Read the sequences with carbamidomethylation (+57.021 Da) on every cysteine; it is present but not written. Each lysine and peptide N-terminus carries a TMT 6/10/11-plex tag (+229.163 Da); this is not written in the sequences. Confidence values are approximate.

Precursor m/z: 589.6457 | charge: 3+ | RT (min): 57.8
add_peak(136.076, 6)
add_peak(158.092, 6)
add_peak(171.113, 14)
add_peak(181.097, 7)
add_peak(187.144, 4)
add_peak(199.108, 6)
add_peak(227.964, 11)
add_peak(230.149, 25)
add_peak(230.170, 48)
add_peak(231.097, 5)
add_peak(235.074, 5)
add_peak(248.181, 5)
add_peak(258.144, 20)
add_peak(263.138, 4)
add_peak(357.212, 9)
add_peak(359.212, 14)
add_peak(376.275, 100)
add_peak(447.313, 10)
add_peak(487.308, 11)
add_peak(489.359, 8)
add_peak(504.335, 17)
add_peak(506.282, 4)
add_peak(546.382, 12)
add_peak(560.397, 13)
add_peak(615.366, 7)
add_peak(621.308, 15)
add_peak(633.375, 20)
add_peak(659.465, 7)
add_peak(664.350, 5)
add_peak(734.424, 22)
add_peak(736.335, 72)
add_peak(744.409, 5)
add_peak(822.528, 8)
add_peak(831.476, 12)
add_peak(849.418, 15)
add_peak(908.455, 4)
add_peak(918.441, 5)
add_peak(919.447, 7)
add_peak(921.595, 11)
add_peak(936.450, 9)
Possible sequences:
1) EFDDLSPTEQK (99%)
Mods: only the fixed ones
Molecular formula: C72[13C]8H125N15[15N]2O27
Precursor error: +0.7 ppm
Share of listed intensity explained: 69%
Species: Drosophila melanogaster
Neutral mass: 1765.915 Da
Marked peaks:
| m/z | ion |
|---|---|
| 171.113 | internal PT-28 |
| 181.097 | internal PT-18 |
| 199.108 | internal PT |
| 230.170 | cleaved tag |
| 231.097 | internal TE |
| 359.212 | b1 |
| 376.275 | y1 |
| 487.308 | y2-17 |
| 504.335 | y2 |
| 506.282 | b2 |
| 615.366 | y3-18 |
| 621.308 | b3 |
| 633.375 | y3 |
| 734.424 | y4 |
| 736.335 | b4 |
| 831.476 | y5 |
| 849.418 | b5 |
| 908.455 | a6 |
| 918.441 | b6-18 |
| 936.450 | b6 |

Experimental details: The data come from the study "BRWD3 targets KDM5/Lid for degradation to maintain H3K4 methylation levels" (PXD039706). Organism of origin: Drosophila melanogaster. Conditions of this sample: material: embryos; time: 18-24 h after egg laying; extract: anti-HA immunoprecipitation; mixed conditions: BRWD3-HA IP and Oregon-R control IP, 3 replicates each. The proteins were cleaved with trypsin. Measured on Orbitrap Fusion (HCD).